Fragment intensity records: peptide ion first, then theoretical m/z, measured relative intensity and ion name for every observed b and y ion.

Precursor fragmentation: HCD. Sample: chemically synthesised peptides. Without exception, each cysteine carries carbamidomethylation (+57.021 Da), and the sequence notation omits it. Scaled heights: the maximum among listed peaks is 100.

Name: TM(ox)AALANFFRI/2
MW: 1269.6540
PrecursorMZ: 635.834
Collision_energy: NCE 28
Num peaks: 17
249.090 100 b2
288.203 13 y2
320.127 74 b3
391.165 57 b4
435.271 14 y3
504.249 15 b5
570.287 9 b10(2+)
575.286 5 b6
582.340 15 y4
585.310 6 y10(2+)
689.329 1 b7
696.383 32 y5
767.420 74 y6
836.397 2 b8
880.504 59 y7
951.541 43 y8
1022.578 100 y9

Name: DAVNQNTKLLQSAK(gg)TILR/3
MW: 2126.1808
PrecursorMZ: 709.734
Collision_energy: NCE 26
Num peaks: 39
175.119 7 y1
187.071 24 b2
286.140 18 b3
288.203 5 y2
372.740 3 y5(2+)
400.183 4 b4
401.287 5 y3
408.259 4 y6(2+)
436.217 4 b8(2+)
451.775 13 y7(2+)
492.759 6 b9(2+)
502.335 15 y4
515.804 7 y8(2+)
528.241 5 b5
549.301 5 b10(2+)
572.346 4 y9(2+)
613.330 3 b11(2+)
656.846 2 b12(2+)
692.365 2 b13(2+)
692.935 6 y11(2+)
743.332 3 b7
743.459 10 y12(2+)
744.473 20 y5
800.481 30 y13(2+)
813.434 3 b14(2+)
815.510 14 y6
864.510 27 y14(2+)
871.427 7 b8
902.542 39 y7
920.500 3 b16(2+)
921.531 100 y15(2+)
971.066 15 y16(2+)
977.042 3 b17(2+)
984.511 16 b9
1030.600 27 y8
1097.595 10 b10
1143.684 6 y9
1225.654 4 b11
1256.769 2 y10

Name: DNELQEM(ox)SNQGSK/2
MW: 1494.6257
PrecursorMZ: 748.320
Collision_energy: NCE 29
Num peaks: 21
147.113 6 y1
230.077 50 b2
234.145 7 y2
291.166 23 y3
359.120 100 b3
419.225 9 y4
472.204 24 b4
512.722 6 y9(2+)
533.268 9 y5
569.264 10 y10(2+)
600.262 5 b5
620.300 24 y6
633.785 3 y11(2+)
729.305 5 b6
767.335 22 y7
876.340 2 b7
896.378 41 y8
1024.436 39 y9
1137.521 16 y10
1205.474 1 b10
1266.563 3 y11

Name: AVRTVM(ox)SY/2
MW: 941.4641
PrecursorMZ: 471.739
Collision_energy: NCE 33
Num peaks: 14
171.113 7 b2
182.081 100 y1
264.169 6 b5(2+)
269.113 70 y2
327.214 19 b3
337.686 12 b6(2+)
381.202 3 b7(2+)
416.149 6 y3
428.262 17 b4
527.330 98 b5
674.365 96 b6
761.397 35 b7
772.366 17 y6
871.434 2 y7

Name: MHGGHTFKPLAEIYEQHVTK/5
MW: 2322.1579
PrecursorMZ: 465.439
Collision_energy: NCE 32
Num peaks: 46
147.113 43 y1
242.648 13 y4(2+)
248.160 67 y2
260.608 26 b5(2+)
269.107 100 b2
302.156 4 y7(3+)
311.132 11 b6(2+)
326.128 7 b3
331.829 5 b9(3+)
347.229 41 y3
369.524 4 b10(3+)
371.198 16 y6(2+)
383.150 4 b4
384.666 3 b7(2+)
393.203 5 b11(3+)
436.217 12 b12(3+)
448.713 11 b8(2+)
452.730 73 y7(2+)
473.912 3 b13(3+)
476.589 8 y12(3+)
484.288 48 y4
497.240 5 b9(2+)
509.272 26 y8(2+)
519.287 3 y13(3+)
520.208 20 b5
553.782 8 b10(2+)
571.280 3 b15(3+)
573.793 7 y9(2+)
589.300 17 b11(2+)
609.312 24 y10(2+)
612.346 44 y5
621.256 9 b6
653.822 42 b12(2+)
665.854 4 y11(2+)
710.364 15 b13(2+)
714.380 11 y12(2+)
726.358 4 b19(3+)
741.389 75 y6
768.325 17 b7
778.428 3 y13(2+)
791.895 4 b14(2+)
896.420 8 b8
904.452 94 y7
1017.536 15 y8
1146.579 7 y9
1217.616 5 y10

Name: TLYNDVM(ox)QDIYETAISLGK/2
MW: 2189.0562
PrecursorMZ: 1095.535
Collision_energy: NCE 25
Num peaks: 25
204.134 31 y2
215.139 20 b2
317.218 16 y3
378.202 11 b3
404.250 100 y4
492.245 6 b4
517.334 22 y5
588.372 22 y6
607.272 18 b5
689.419 19 y7
706.341 17 b6
818.462 22 y8
853.376 7 b7
906.938 28 y16(2+)
981.525 58 y9
988.469 77 y17(2+)
1096.462 12 b9
1337.695 38 y12
1372.609 5 b11
1484.730 75 y13
1501.651 6 b12
1583.799 26 y14
1698.825 18 y15
1786.820 11 b15
1812.868 15 y16

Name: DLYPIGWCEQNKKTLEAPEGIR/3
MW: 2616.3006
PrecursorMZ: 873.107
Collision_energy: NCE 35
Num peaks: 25
175.119 46 y1
229.118 72 b2
288.203 1 y2
345.224 33 y3
392.182 13 b3
474.267 3 y4
489.234 9 b4
557.317 6 y10(2+)
571.320 58 y5
602.318 3 b5
642.357 68 y6
678.386 4 y12(2+)
742.415 4 y13(2+)
771.400 33 y7
806.936 10 y14(2+)
884.484 32 y8
886.952 29 y15(2+)
979.991 17 y16(2+)
985.531 61 y9
1008.502 91 y17(2+)
1065.044 28 y18(2+)
1113.570 100 y19(2+)
1195.102 3 y20(2+)
1241.721 9 y11
1355.764 7 y12

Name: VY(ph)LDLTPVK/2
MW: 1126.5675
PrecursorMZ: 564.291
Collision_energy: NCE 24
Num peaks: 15
147.113 19 y1
246.181 3 y2
343.105 99 b2
343.234 44 y3
444.282 23 y4
456.189 20 b3
557.366 25 y5
571.216 30 b4
672.393 33 y6
684.300 10 b5
785.348 11 b6
785.477 100 y7
882.401 2 b7
981.469 4 b8
1028.506 42 y8

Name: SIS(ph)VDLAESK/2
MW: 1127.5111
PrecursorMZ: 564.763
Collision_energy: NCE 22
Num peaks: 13
147.113 3 y1
201.123 42 b2
234.145 12 y2
363.187 6 y3
368.122 10 b3
434.225 11 y4
521.247 6 y9(2+)
547.309 10 y5
582.217 3 b5
662.336 34 y6
761.404 14 y7
895.381 2 b8
928.402 100 y8

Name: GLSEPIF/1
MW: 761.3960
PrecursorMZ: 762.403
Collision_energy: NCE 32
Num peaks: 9
166.086 3 y1
171.113 16 b2
258.145 14 b3
279.170 22 y2
376.223 100 y3
387.187 4 b4
484.240 6 b5
505.266 2 y4
597.324 5 b6

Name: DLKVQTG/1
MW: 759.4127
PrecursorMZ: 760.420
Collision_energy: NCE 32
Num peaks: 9
229.118 6 b2
305.146 8 y3
357.213 34 b3
404.214 5 y4
456.282 100 b4
532.309 18 y5
584.340 28 b5
645.393 6 y6
685.388 11 b6

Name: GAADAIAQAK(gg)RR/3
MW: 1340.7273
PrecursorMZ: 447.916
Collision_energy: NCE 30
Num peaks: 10
129.066 16 b2
175.119 2 y1
200.103 4 b3
315.130 2 b4
386.730 2 y5(2+)
422.249 15 y6(2+)
478.791 19 y7(2+)
514.310 51 y8(2+)
571.823 72 y9(2+)
607.342 100 y10(2+)

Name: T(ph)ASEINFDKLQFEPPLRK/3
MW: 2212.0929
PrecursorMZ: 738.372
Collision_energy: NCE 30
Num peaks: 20
147.113 3 y1
253.058 3 b2
305.705 20 y5(2+)
443.761 4 y7(2+)
507.790 4 y8(2+)
513.351 8 y4
564.332 4 y9(2+)
610.404 100 y5
628.380 7 y10(2+)
685.893 9 y11(2+)
739.446 18 y6
759.427 14 y12(2+)
816.449 45 y13(2+)
872.991 30 y14(2+)
886.515 40 y7
937.512 20 y15(2+)
981.028 15 y16(2+)
1014.573 16 y8
1016.547 9 y17(2+)
1127.657 7 y9

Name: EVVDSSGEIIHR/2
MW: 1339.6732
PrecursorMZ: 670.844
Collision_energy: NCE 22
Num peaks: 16
175.119 36 y1
229.118 55 b2
312.178 34 y2
328.187 17 b3
425.262 16 y3
443.214 10 b4
449.741 19 y8(2+)
538.346 17 y4
556.788 97 y10(2+)
606.323 37 y11(2+)
724.410 33 y6
811.442 31 y7
898.474 57 y8
1013.501 100 y9
1112.569 56 y10
1166.569 13 b11